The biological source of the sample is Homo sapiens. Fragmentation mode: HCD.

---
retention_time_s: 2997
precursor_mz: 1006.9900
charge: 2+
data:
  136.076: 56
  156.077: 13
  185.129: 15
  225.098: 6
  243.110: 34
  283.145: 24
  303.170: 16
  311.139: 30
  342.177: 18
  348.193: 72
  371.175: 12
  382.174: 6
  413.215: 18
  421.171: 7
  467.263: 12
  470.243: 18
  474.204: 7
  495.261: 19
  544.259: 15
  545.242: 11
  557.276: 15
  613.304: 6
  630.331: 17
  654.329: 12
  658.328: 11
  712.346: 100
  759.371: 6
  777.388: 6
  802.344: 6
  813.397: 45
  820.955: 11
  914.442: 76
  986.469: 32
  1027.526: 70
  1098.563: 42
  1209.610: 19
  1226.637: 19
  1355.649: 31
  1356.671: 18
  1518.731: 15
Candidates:
- ALYFYEQAITTPAMAVSH, 0.99
PTMs: none; Precursor error: -2.9 ppm; From protein: COP9 signalosome complex subunit 3 (COPS3, Q9UNS2)
Assignments: 712.35 = y7, 914.44 = y9, 348.19 = b3, 1027.53 = y10, 136.08 = immonium Y, 813.40 = y8, 1098.56 = y11, 243.11 = y2, 986.47 = b8, 311.14 = int(YF), 283.15 = int(YF-CO), 495.26 = b4, 342.18 = y3, 470.24 = int(PAMAV), 413.22 = y4, 630.33 = a5, 185.13 = b2, 1518.73 = y14, 544.26 = y5, 557.28 = int(PAMAVS), 156.08 = y1, 371.18 = int(PAMA), 467.26 = a4, 658.33 = b5, 421.17 = int(YEQ), 474.20 = int(YFY), 225.10 = y2-H2O